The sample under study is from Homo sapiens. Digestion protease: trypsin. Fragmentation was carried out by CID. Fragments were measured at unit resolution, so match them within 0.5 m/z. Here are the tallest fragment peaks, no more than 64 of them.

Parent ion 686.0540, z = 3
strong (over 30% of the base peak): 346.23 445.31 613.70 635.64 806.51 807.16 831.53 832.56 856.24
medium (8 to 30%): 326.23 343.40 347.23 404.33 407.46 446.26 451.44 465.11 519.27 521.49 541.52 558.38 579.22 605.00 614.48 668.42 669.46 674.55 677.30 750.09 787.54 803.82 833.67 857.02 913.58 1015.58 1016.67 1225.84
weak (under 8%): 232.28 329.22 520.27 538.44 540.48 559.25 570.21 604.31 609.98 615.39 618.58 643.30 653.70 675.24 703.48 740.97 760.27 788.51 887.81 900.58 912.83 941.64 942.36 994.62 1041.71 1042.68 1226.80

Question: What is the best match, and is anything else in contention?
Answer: (+304.21)-VDPSQPIDLTQLVNGR
Confidence: 99%

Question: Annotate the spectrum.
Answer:
m/z 856.24: b13(2+)
m/z 613.70: y11(2+)
m/z 831.53: b5
m/z 806.51: b12(2+)
m/z 445.31: y4
m/z 346.23: y3
m/z 635.64: b9(2+)
m/z 832.56: b5 isotope
m/z 668.42: y6-18 or y12-18(2+)
m/z 787.54: y7
m/z 519.27: b2
m/z 558.38: y5
m/z 579.22: b8(2+)
m/z 446.26: y4 isotope
m/z 750.09: b11(2+)
m/z 521.49: b7(2+)
m/z 677.30: y12(2+) or b10-18(2+)
m/z 1015.58: y9
m/z 404.33: b1
m/z 1225.84: y11
m/z 703.48: b4
m/z 1226.80: y11 isotope
m/z 232.28: y2
m/z 788.51: y7 isotope
m/z 329.22: y3-17
m/z 1041.71: b7
m/z 559.25: y5 isotope
m/z 740.97: b11-18(2+)
m/z 1042.68: b7 isotope
m/z 941.64: b15(2+)
m/z 900.58: y8
m/z 520.27: b2 isotope

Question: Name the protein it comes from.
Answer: Large ribosomal subunit protein uL15m (MRPL15, Q9P015), residues 110 to 125.

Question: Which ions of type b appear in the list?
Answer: b1, b2, b4, b5, b7, b8, b9, b11, b12, b13 and b15.

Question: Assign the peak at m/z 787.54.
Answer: The peak at m/z 787.54 is the ion y7, which here means the last 7 residues (TQLVNGR), charge 1+.

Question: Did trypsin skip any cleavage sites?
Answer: No site was missed.